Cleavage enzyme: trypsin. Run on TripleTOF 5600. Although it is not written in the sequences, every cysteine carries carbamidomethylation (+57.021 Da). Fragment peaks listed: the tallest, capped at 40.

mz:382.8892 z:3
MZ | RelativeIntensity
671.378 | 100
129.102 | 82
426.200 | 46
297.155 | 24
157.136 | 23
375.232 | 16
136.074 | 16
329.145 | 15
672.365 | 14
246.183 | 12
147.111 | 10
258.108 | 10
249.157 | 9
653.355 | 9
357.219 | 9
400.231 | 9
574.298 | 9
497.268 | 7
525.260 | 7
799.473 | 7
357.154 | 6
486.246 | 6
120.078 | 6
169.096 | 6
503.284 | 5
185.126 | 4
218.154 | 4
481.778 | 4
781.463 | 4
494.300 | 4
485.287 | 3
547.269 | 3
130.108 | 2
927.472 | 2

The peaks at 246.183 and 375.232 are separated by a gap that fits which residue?
A residue mass of 129.043, that of glutamate (E), matches the observed gap of 129.049.

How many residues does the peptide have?
Number of residues: 10.

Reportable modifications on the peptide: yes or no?
Modifications to report: none.

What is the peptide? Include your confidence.
1) ALYKPAQEVK [99%]

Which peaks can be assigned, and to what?
ion	m/z
y(1)	147.111
y(2)	246.183
y(3)	375.232
y(4)	503.284
y(6)	671.378
y(7)	799.473
y(7)²⁺	400.231
y(8)²⁺	481.778
b(2)	185.126
y(1)-H2O	129.102
y(3)-H2O	357.219
y(6)-H2O	653.355
y(7)-H2O	781.463
a(2)	157.136
internal QE	258.108
internal PAQ	297.155
internal AQE	329.145
internal PAQE	426.200
Y immonium	136.074
y(1)-H2O M+1	130.108

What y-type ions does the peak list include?
y1, y2, y3, y4, y6, y7 and y8.